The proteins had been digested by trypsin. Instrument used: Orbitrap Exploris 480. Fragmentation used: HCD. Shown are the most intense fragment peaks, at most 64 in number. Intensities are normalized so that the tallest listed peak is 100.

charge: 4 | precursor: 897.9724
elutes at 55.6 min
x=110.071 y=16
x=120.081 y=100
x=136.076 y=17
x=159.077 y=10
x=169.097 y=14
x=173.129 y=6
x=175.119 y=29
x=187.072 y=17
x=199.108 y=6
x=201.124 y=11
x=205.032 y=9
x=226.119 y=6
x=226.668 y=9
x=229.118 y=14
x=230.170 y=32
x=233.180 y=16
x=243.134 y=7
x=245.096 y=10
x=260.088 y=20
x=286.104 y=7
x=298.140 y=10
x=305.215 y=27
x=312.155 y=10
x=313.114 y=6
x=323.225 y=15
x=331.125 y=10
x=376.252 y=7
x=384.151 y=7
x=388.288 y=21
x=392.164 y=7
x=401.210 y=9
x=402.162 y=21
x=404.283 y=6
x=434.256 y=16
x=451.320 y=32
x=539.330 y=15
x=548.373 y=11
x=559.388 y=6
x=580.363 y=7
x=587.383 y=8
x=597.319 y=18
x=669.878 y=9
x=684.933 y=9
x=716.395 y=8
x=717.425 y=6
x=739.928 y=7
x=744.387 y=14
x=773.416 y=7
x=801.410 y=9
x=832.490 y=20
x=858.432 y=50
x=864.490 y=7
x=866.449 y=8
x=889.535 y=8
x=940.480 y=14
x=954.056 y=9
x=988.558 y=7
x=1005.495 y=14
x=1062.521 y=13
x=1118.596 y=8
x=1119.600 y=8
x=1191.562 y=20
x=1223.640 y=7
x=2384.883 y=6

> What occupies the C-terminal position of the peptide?
R, arginine.

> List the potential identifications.
[TMTpro]-EYFGGFGEVESIELPM[Oxidation]DNK[TMTpro]TNK[TMTpro]R - very strong

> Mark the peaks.
y1 +R 175.119, y6²⁺ 684.933, y9²⁺ +PM[Oxidation]D 864.490, b1 +[TMTpro]-E 434.256, b2 +Y 597.319, b3 +F 744.387, b4 +G 801.410, b5 +G 858.432, b6 +F 1005.495, b7 +G 1062.521, b8 +E 1191.562, y9-CH4SO²⁺ 832.490, a3 716.395, a4 773.416, imm F 120.081, imm Y 136.076, intact tag 305.215

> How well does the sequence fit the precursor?
Since the calculated m/z is 897.9761, the error works out to -4.1 ppm.

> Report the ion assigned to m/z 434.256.
m/z 434.256, ion b1, the first residue (E), charge 1+.